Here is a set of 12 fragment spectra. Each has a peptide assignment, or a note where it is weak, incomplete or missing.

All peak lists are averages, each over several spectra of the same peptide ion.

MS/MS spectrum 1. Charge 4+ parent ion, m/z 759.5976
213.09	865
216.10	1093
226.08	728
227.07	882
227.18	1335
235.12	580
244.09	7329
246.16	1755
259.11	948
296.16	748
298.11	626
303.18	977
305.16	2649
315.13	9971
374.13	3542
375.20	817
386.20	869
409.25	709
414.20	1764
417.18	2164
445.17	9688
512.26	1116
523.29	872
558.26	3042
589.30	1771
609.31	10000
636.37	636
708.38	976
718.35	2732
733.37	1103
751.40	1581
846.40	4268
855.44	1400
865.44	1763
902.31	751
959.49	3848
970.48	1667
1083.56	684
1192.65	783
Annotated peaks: y(2) +AR at 246.16, y(3) +E at 375.20, y(4) +H at 512.26, y(5) +P at 609.31, y(5) 2+ at 305.16, y(6) +V at 708.38, y(7) +F at 855.44, y(8) +D at 970.48, y(9) +L at 1083.56, b(2) +DQ at 244.09, b(3) +A at 315.13, b(4) +V at 414.20, b(2)-H2O at 226.08, b(2)-NH3 at 227.07, b(3)-NH3 at 298.11, a(2) at 216.10, a(4) at 386.20, int PD at 213.09, int PH at 235.12, int PPT at 296.16, int PPTI at 409.25
Shortlist:
1. DQAVPPTIN[Deamidated]LDNPDEGC[Carbamidomethyl]DLDFVPHEAR (confidence 45%)
2. DQAVPPTINLDN[Deamidated]PDEGC[Carbamidomethyl]DLDFVPHEAR (confidence 40%)
Source protein: 3-oxoacyl-[acyl-carrier-protein] synthase 2 (fabF, P0AAI5); Residues: 360-386; Protein's organism: Escherichia coli

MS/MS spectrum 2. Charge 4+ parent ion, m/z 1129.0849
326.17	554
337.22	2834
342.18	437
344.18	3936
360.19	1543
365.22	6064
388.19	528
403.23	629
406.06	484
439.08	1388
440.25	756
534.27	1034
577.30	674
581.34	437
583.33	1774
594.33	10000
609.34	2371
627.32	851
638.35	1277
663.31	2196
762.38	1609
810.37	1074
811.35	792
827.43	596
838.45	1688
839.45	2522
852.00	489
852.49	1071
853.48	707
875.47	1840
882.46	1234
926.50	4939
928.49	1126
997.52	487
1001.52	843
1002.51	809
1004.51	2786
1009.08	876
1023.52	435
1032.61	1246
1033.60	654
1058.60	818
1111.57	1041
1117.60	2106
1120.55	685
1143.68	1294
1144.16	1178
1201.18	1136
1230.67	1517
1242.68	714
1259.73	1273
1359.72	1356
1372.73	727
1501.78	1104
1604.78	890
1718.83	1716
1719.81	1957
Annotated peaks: y(3) +EVR at 403.23, y(4) +M at 534.27, y(5) +E at 663.31, y(6) +V at 762.38, y(7) +L at 875.47, y(8) +E at 1004.51, y(9) +L at 1117.60, y(10) +L at 1230.67, y(11) +E at 1359.72, y(14) +DDE at 1718.83, y(14) 13C at 1719.81
Shortlist:
1. EHILLGRQVGVPYIIVFLNKC[Carbamidomethyl]DMVDDEELLELVEMEVR (confidence 90%)
Mods: carbamidomethylation on C21; Residues the ladder does not order: E1-V24, D25-E27, E36-R38

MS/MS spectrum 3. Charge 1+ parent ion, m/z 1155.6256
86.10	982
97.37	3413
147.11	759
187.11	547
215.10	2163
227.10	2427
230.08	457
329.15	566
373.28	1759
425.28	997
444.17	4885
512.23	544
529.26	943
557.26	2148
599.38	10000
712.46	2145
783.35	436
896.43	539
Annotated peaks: y(1) +K at 147.11, y(3) +LL at 373.28, y(5) +PE at 599.38, y(6) +L at 712.46, b(2) +DV at 215.10, b(3) +N at 329.15, b(4) +D at 444.17, b(5) +L at 557.26, b(7) +PE at 783.35, b(8) +L at 896.43, a(2) at 187.11, a(5) at 529.26, int PE at 227.10, int ND at 230.08, L/I immonium at 86.10
Shortlist:
1. DVNDLPELLK (confidence 99%)
Mods: none; Source protein: Inorganic pyrophosphatase (ppa, P0A7A9); Residues: 123-132; Protein's organism: Escherichia coli; Residues the ladder does not order: D1-V2, P6-E7

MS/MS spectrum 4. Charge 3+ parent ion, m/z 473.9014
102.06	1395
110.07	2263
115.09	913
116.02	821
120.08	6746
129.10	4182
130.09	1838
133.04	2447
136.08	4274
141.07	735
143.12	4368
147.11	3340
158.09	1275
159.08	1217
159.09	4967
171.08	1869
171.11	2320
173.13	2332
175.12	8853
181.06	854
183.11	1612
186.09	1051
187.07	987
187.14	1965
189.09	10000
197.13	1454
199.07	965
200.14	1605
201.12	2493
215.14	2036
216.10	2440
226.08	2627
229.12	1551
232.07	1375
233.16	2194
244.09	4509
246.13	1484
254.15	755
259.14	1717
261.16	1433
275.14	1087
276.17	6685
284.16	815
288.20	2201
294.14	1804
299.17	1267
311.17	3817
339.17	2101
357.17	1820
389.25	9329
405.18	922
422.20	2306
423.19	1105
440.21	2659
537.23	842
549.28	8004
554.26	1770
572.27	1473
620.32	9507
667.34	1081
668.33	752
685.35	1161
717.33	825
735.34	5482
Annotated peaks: y(1) +R at 175.12, y(2) +T at 276.17, y(3) +I at 389.25, y(4) +C[Carbamidomethyl] at 549.28, y(4) 2+ at 275.14, y(5) +A at 620.32, y(6) +D at 735.34, b(2) +EN at 244.09, b(3) +I at 357.17, b(5) +TN at 572.27, b(6) +L at 685.35, y(1)-NH3 at 158.09, y(2)-NH3 at 259.14, y(6)-H2O at 717.33, b(2)-H2O at 226.08, b(3)-H2O at 339.17, b(4)-H2O at 440.21, b(5)-H2O at 554.26, b(6)-H2O at 667.34, b(6)-NH3 at 668.33, a(1) at 102.06, a(2) at 216.10, int DA-CO at 159.08, int DA at 187.07, int IT-CO at 187.14, int IT-H2O at 197.13, int LD-CO at 201.12, int IT at 215.14, int LD at 229.12, int AC[Carbamidomethyl] at 232.07, C(cam) immonium at 133.04
Shortlist:
1. ENITNLDAC[Carbamidomethyl]ITR (confidence 99%)
Mods: carbamidomethylation on C9; Source protein: PTS system glucose-specific EIICB component (ptsG, P69786); Residues: 413-424; Protein's organism: Escherichia coli; Residues the ladder does not order: E1-N2, T4-N5

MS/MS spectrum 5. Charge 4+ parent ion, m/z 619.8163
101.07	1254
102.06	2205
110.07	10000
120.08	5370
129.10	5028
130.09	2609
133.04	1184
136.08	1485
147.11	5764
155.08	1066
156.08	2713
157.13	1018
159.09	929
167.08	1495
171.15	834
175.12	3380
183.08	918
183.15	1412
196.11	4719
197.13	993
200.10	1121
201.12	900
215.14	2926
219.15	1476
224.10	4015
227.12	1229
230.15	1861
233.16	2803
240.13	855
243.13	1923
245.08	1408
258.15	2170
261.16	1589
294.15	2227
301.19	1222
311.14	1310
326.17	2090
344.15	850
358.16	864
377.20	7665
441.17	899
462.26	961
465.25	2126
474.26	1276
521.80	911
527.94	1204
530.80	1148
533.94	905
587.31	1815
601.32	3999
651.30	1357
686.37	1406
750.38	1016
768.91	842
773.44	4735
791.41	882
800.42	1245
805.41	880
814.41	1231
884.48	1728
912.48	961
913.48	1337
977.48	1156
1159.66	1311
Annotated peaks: y(1) +K at 147.11, y(2) +M[Oxidation] at 294.15, y(5) +DEL at 651.30, y(6) +V at 750.38, b(8) 2+ at 474.26, b(9) 2+ +I at 530.80, b(10) +V at 1159.66, b(15) 2+ at 814.41, b(17) 2+ +VV at 913.48, y(1)-H2O at 129.10, y(1)-NH3 at 130.09, y(2)-CH4SO at 230.15, y(5)-CH4SO at 587.31, y(6)-CH4SO at 686.37, b(8)-H2O 2+ at 465.25, b(9)-H2O 2+ at 521.80, b(15)-H2O 2+ at 805.41, a(1) at 102.06, int VDE at 344.15, int DEL at 358.16, Q immonium at 101.07, H immonium at 110.07, C(cam) immonium at 133.04
Shortlist:
1. ESHQRPLVIVHGGGC[Carbamidomethyl]VVDELM[Oxidation]K (confidence 90%)
Mods: carbamidomethylation on C15 and oxidation on M21; Source protein: Acetylglutamate kinase (argB, P0A6C8); Residues: 32-53; Protein's organism: Escherichia coli; Residues the ladder does not order: E1-V8, H11-C15, D18-L20

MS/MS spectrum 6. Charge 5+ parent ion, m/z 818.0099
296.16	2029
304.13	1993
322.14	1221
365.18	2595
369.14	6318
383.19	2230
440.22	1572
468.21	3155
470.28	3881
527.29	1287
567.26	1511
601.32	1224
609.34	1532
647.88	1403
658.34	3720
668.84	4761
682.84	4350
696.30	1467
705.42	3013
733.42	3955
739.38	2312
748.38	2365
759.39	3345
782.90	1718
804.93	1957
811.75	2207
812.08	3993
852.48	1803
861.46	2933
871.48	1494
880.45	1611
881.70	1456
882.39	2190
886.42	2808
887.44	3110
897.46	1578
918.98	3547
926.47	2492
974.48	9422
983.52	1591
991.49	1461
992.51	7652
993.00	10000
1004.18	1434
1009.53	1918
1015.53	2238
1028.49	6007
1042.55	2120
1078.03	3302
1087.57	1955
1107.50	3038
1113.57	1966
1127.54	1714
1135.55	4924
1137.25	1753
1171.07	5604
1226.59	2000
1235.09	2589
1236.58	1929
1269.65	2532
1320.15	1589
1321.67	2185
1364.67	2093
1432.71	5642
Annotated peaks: y(4) at 567.26, y(5) +E at 696.30, y(6) +W at 882.39, y(8) +PQ at 1107.50, y(13) 2+ at 886.42, y(16) 2+ +ANV at 1028.49, y(17) 2+ +V at 1078.03, y(18) 2+ +D at 1135.55, y(19) 2+ +A at 1171.07, y(20) 2+ +Q at 1235.09, y(22) 2+ +GI at 1320.15, y(22) 3+ at 880.45, y(28) 3+ at 1113.57, y(29) 3+ +A at 1137.25, b(7) at 748.38, y(20)-NH3 2+ at 1226.59, y(24)-NH3 2+ at 1432.71, b(3)-H2O at 296.16, b(4)-H2O at 383.19, b(20)-H2O 2+ at 1042.55, int ASY-H2O at 304.13, int ASY at 322.14
Shortlist:
1. EIASYLASELKELGIQADVANVHRIEEPQWENYDR (confidence 90%)
Mods: none; Source protein: Protoporphyrinogen IX dehydrogenase [quinone] (hemG, P0ACB4); Residues: 16-50; Protein's organism: Escherichia coli; Residues the ladder does not order: E1-L6, S8-L13, G14-I15, A20-V22, H23-E27, P28-Q29, N32-R35

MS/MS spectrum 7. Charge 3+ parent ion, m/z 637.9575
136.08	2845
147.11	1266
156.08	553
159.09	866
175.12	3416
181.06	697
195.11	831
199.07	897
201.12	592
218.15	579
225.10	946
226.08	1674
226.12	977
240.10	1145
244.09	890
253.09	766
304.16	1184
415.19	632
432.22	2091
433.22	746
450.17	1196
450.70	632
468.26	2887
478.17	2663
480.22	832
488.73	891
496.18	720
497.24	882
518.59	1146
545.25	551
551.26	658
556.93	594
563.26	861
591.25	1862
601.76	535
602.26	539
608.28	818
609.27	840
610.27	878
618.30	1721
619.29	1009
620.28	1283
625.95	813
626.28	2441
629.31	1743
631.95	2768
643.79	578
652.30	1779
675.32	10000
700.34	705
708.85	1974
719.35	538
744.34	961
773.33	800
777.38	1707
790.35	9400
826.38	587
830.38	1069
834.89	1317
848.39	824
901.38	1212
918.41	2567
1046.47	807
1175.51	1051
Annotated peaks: y(1) +R at 175.12, y(2) +E at 304.16, y(3) +Q at 432.22, y(4) +W at 618.30, y(5) +G at 675.32, y(6) +N[Deamidated] at 790.35, y(7) +Q at 918.41, y(8) +Q at 1046.47, y(9) +E at 1175.51, y(10) 2+ +K at 652.30, y(11) 2+ +L at 708.85, y(12) 2+ +H at 777.38, y(12) 3+ at 518.59, y(13) 2+ +N[Deamidated] at 834.89, y(13) 3+ at 556.93, b(2) +EN at 244.09, b(4) +N[Deamidated]H at 496.18, b(5) +L at 609.27, y(3)-NH3 at 415.19, y(6)-NH3 at 773.33, y(7)-NH3 at 901.38, y(7)-H2O 2+ at 450.70, y(10)-NH3 2+ at 643.79, y(11)-NH3 2+ at 700.34, y(13)-NH3 2+ at 826.38, b(2)-H2O at 226.08, b(4)-H2O at 478.17, b(5)-H2O at 591.25, b(6)-H2O at 719.35, b(7)-H2O at 848.39, b(8)-H2O 2+ at 488.73, b(10)-H2O 2+ at 610.27, prec-H2O 3+ at 631.95, int N[Deamidated]H-CO at 225.10, int N[Deamidated]H at 253.09, int NN[Deamidated]HL at 480.22, W immonium at 159.09, y(3) 13C at 433.22, y(4) 13C at 619.29
Shortlist:
1. ENN[Deamidated]HLKEQQN[Deamidated]GWQER (confidence 98%)
Mods: deamidation on N3 and deamidation on N10; Source protein: Cell division protein ZapB (zapB, P0AF36); Residues: 56-70; Protein's organism: Escherichia coli; Residues the ladder does not order: E1-N2

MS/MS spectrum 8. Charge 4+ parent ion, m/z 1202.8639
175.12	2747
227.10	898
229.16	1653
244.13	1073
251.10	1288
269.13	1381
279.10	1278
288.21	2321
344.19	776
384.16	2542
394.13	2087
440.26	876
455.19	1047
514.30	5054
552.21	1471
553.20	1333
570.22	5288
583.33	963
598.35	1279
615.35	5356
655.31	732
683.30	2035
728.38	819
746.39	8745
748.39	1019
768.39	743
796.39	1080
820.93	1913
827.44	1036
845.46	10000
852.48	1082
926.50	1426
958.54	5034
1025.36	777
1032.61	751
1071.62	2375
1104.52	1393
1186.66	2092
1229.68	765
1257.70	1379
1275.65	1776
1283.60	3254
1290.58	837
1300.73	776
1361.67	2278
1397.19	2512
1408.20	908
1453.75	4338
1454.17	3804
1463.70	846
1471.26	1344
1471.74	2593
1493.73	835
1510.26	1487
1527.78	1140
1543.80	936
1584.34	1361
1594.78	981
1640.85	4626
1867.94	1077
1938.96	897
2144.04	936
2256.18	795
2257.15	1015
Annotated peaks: y(1) +R at 175.12, y(2) +L at 288.21, y(4) +PE at 514.30, y(5) +T at 615.35, y(6) +M at 746.39, y(7) +V at 845.46, y(8) +L at 958.54, y(9) +L at 1071.62, y(10) +D at 1186.66, y(11) +A at 1257.70, y(14) +GND at 1543.80, y(15) +P at 1640.85, y(15) 2+ at 820.93, b(2) +DY at 279.10, b(3) +D at 394.13, b(11) at 1283.60, b(13) +PL at 1493.73, b(14) +T at 1594.78, b(17) +SSV at 1867.94, b(18) +A at 1938.96, b(28) 2+ at 1471.74, y(6)-H2O at 728.38, y(43)-NH3 2+ at 2257.15, a(2) at 251.10, int PE at 227.10, int PGN at 269.13, int PGND at 384.16, int PGNDA at 455.19, int PGNDAD at 570.22
Shortlist:
1. DYDFSISDALRPLTSSVAGFLN[Deamidated]LSGKGEILPGNDADLLVMTPELR (confidence 90%)
Mods: deamidation on N22; Residues the ladder does not order: D1-Y2, F4-R11, P12-L13, S15-V17, G19-E28, G32-D34, P42-E43

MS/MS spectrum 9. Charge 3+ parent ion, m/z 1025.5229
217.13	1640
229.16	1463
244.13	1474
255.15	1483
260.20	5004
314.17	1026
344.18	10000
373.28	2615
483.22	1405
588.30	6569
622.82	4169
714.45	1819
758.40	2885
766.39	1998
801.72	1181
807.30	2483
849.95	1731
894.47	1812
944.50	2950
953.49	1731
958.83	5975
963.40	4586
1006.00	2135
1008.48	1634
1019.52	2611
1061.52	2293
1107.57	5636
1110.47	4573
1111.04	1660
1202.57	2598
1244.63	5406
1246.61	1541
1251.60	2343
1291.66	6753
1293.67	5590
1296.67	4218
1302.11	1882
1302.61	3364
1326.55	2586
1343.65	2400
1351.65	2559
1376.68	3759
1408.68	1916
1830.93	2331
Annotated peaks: y(2) +LK at 260.20, y(3) +I at 373.28, y(6) +NQV at 714.45, y(8) +DD at 944.50, y(9) +Y at 1107.57, y(10) +H at 1244.63, y(10) 2+ at 622.82, y(15) 2+ at 849.95, y(23) 2+ at 1296.67, y(26) 3+ +PGQ at 958.83, b(5) at 483.22, b(13) at 1376.68, b(18) at 1830.93, b(24) 2+ at 1302.11, b(25) 2+ +V at 1351.65, prec-H2O 3+ at 1019.52, b(24) 2+ 13C at 1302.61
Shortlist:
1. EAPGQPEPVRTVDALGNVHYDDNQVILK (confidence 90%)
Mods: none; Source protein: LPS-assembly protein LptD (lptD, P31554); Residues: 93-120; Protein's organism: Escherichia coli; Residues the ladder does not order: E1-A2, P3-Q5, P6-D13, A14-V18, N23-Q24, L27-K28

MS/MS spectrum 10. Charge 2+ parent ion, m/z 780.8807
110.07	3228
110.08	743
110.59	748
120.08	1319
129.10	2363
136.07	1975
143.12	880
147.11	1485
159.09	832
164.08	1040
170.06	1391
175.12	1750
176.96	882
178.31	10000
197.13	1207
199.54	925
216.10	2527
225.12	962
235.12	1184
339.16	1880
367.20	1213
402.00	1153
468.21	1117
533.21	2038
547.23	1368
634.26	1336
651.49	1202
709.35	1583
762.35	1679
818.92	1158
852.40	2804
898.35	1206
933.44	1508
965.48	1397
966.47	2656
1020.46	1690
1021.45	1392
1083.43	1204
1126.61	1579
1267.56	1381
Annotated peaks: y(1) +K at 147.11, y(3) +GY at 367.20, y(7) at 852.40, y(8) +L at 965.48, b(2) +E[Glu->pyro-Glu]L at 225.12, b(3) +N at 339.16, b(4) +E at 468.21, b(6) +QL at 709.35, y(1)-H2O at 129.10, a(2) at 197.13, Y immonium at 136.07
Shortlist:
1. E[Glu->pyro-Glu]LNEQLEENLGYK (confidence 99%)
Mods: cyclisation to pyroglutamate on E1; Source protein: Phosphoenolpyruvate carboxylase (ppc, P00864); Residues: 223-235; Protein's organism: Escherichia coli; Residues the ladder does not order: E1-L2, E7-L10, G11-Y12

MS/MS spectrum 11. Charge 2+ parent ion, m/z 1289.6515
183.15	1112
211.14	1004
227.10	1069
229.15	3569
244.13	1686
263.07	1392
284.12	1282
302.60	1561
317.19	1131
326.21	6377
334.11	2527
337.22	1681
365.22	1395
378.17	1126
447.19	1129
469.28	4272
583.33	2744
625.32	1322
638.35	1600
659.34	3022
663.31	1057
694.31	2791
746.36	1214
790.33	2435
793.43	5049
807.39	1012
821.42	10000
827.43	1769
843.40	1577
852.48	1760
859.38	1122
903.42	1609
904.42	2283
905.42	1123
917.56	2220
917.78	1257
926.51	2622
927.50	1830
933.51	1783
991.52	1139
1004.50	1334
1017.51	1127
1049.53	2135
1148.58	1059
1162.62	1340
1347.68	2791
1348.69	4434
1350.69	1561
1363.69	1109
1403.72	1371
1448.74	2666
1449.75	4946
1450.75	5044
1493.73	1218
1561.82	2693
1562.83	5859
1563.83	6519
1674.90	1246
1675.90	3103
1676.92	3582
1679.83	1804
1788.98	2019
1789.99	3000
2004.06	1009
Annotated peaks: y(3) +AAR at 317.19, y(9) at 1049.53, y(10) +L at 1162.62, y(12) +GE at 1348.69, y(13) +T at 1449.75, y(14) +I at 1562.83, y(15) +I at 1675.90, y(16) +L at 1788.98, b(2) +DM[Oxidation] at 263.07, b(3) +A at 334.11, b(4) +L at 447.19, b(7) +EDV at 790.33, b(8) +L at 903.42, y(13) 13C at 1450.75, y(14) 13C at 1563.83, y(15) 13C at 1676.92, y(16) 13C at 1789.99
Shortlist:
1. DM[Oxidation]ALEDVLIITGELDEN[Deamidated]LFLAAR (confidence 99%)
Mods: oxidation on M2 and deamidation on N17; Source protein: Large ribosomal subunit protein uL4 (rplD, P60723); Residues: 140-162; Protein's organism: Escherichia coli; Residues the ladder does not order: D1-M2, E5-V7, G12-E13, D15-L20, A21-R23

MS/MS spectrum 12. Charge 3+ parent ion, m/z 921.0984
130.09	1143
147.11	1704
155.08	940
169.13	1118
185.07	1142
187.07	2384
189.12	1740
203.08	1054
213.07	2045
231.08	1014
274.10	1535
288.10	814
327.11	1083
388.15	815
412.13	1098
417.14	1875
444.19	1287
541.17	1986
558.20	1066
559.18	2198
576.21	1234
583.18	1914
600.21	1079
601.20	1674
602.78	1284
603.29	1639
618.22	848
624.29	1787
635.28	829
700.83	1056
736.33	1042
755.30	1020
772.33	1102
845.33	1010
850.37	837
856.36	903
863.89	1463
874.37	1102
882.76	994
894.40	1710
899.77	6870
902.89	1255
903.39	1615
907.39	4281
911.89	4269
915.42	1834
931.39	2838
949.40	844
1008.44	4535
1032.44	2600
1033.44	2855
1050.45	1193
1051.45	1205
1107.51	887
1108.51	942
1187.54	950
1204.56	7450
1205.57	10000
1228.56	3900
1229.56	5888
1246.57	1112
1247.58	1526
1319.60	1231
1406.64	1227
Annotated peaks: y(1) +K at 147.11, y(24) 3+ at 882.76, b(4) at 444.19, b(11) at 1228.56, b(13) 2+ +TA at 700.83, b(16) 2+ +PND at 863.89, y(1)-NH3 at 130.09, y(11)-H2O at 1246.57, prec-CH4SO 3+ at 899.77, prec-NH3 3+ at 915.42, b(11) 13C at 1229.56, y(11)-H2O 13C at 1247.58
Shortlist:
1. DRGDLRQSNGETAPNDESINNM[Oxidation]LAK (confidence 60%)

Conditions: The specimen is from Escherichia coli. Fragmentation type: HCD.